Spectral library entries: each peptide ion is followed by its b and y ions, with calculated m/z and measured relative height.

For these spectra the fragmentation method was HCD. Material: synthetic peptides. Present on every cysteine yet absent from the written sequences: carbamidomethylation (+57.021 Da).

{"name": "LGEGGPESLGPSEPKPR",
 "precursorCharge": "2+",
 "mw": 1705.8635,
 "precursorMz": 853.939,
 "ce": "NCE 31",
 "masses": [171.113,175.119,272.172,300.155,357.177,400.267,414.198,434.238,497.319,534.296,626.362,640.294,647.344,675.854,704.365,713.394,727.326,768.886,797.397,810.447,840.410,867.468,897.431,980.552,1067.584,1196.627,1210.559,1293.680,1350.701,1407.723],
 "heights": [4,5,18,2,2,2,3,2,47,3,4,4,22,10,11,2,3,6,12,39,2,100,2,30,29,5,2,20,6,8],
 "ann": ["b2","y1","y2","b3","b4","y3","b5","y8 2+","y4","y10 2+","y5","b7","y12 2+","y13 2+","y14 2+","y6","b8","y15 2+","y16 2+","y7","b9","y8","b10","y9","y10","y11","b13","y12","y13","y14"]}

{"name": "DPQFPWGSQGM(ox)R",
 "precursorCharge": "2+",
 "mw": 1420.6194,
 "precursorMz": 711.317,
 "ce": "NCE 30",
 "masses": [175.119,213.087,341.146,379.176,419.187,467.714,488.214,507.234,541.248,585.267,594.266,651.288,771.346,837.367,934.420,1081.488,1209.547],
 "heights": [2,5,35,2,1,19,23,1,6,1,3,12,1,9,100,17,3],
 "ann": ["y1","b2","b3","y3","y7 2+","y8 2+","b4","y4","y9 2+","b5","y5","y6","b6","y7","y8","y9","y10"]}

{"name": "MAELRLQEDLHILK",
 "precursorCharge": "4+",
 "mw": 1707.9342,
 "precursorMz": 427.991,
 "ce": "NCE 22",
 "masses": [147.113,203.085,255.674,260.197,312.216,332.127,373.281,459.945,502.959,510.340,526.638,543.766,623.424,632.872,689.414,738.451,753.936,867.493],
 "heights": [3,8,2,1,16,1,3,10,28,3,100,3,1,3,15,2,4,2],
 "ann": ["y1","b2","y4 2+","y2","y5 2+","b3","y3","y11 3+","y12 3+","y4","y13 3+","b9 2+","y5","y10 2+","y11 2+","y6","y12 2+","y7"]}

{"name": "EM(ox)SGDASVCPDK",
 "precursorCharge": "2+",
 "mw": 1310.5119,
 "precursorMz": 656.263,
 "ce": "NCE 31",
 "masses": [147.113,262.140,277.085,359.193,364.117,518.224,519.223,591.742,618.292,705.324,776.361,891.388,948.409,1035.441],
 "heights": [15,10,23,100,3,3,65,3,22,50,44,24,32,75],
 "ann": ["y1","y2","b2","y3","b3","y10 2+","y4","y11 2+","y5","y6","y7","y8","y9","y10"]}

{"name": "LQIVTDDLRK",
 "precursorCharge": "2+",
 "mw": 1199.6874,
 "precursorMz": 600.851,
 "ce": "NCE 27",
 "masses": [147.113,242.150,303.214,355.234,374.203,416.298,423.738,454.302,480.280,531.325,544.309,555.350,646.352,670.377,747.400,785.404,846.468,959.552,1054.589],
 "heights": [2,100,1,35,1,13,2,8,22,8,15,1,10,1,45,2,56,77,1],
 "ann": ["y1","b2","y2","b3","y6 2+","y3","y7 2+","b4","y8 2+","y4","y9 2+","b5","y5","b6","y6","b7","y7","y8","b9"]}

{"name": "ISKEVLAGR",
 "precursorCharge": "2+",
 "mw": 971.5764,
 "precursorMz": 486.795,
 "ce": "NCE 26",
 "masses": [175.119,201.123,232.140,303.178,329.218,386.737,416.262,430.253,458.261,515.330,557.329,644.373,670.413,741.451,772.468,859.500],
 "heights": [5,13,6,16,8,97,34,100,21,49,11,88,4,2,30,29],
 "ann": ["y1","b2","y2","y3","b3","y7 2+","y4","y8 2+","b4","y5","b5","y6","b6","b7","y7","y8"]}

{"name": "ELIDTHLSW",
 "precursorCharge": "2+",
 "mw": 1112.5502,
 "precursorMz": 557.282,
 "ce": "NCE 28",
 "masses": [205.097,243.134,292.129,356.218,405.213,436.219,492.761,542.272,643.320,709.352,758.347,822.436,871.431,909.468,984.515],
 "heights": [55,54,28,3,4,38,4,14,31,4,100,4,64,7,2],
 "ann": ["y1","b2","y2","b3","y3","y7 2+","y8 2+","y4","y5","b6","y6","b7","y7","b8","y8"]}

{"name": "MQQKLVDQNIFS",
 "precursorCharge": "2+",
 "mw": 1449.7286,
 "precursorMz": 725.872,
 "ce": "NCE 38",
 "masses": [106.050,253.118,260.106,388.165,422.223,486.253,516.260,629.344,728.412,843.439,971.498,1085.541],
 "heights": [6,99,100,58,25,18,17,65,57,38,13,33],
 "ann": ["y1","y2","b2","b3","b7 2+","b8 2+","b4","b5","b6","b7","b8","b9"]}

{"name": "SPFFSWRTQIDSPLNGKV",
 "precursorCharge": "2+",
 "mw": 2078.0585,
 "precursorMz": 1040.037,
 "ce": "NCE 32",
 "masses": [185.092,246.181,303.203,332.160,417.246,479.229,566.261,569.277,627.382,683.333,714.414,726.849,888.939,908.441,1009.489,1137.548,1250.632,1365.659,1452.691,1662.828,1776.870],
 "heights": [12,22,38,26,15,5,6,5,21,10,21,10,5,11,10,15,18,100,31,18,6],
 "ann": ["b2","y2","y3","b3","y4","b4","b5","b9 2+","y6","b11 2+","y7","b12 2+","b15 2+","b7","b8","b9","b10","b11","b12","b14","b15"]}